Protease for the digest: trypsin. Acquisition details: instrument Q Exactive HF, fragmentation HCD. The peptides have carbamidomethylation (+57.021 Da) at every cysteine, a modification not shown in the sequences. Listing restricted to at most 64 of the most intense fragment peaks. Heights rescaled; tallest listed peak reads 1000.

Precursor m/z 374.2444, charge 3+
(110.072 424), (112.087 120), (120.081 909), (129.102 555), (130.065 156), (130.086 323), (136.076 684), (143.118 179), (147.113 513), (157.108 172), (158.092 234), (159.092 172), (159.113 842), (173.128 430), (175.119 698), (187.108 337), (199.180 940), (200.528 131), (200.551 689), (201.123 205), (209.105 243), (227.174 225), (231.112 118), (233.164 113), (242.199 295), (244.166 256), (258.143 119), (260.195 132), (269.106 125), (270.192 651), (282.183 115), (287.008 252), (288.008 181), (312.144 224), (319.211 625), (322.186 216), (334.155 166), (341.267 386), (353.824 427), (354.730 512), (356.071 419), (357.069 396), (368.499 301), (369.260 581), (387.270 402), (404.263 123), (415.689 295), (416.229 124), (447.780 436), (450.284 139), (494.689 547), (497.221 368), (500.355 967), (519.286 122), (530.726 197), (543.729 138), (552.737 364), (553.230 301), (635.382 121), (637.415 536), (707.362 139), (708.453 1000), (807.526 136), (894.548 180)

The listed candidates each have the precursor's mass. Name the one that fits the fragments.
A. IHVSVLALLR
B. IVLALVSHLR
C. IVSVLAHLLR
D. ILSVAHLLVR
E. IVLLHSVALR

Option D. Compare the matched b and y ions: 1 for A, 1 for B, 1 for C, 12 for D and 1 for E.

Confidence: almost certain, 99%
Peak annotations: 110.072 immonium H, 112.087 immonium R-NH3, 157.108 y1-H2O+, 158.092 y1-NH3+, 175.119 y1+, 199.180 a2+, 227.174 b2+, 258.143 internal SVA, 319.211 y5++, 322.186 internal AHL, 354.730 y6++, 369.260 y3-H2O+, 387.270 y3+, 404.263 y7++, 447.780 y8++, 500.355 y4+, 637.415 y5+, 708.453 y6+, 807.526 y7+, 894.548 y8+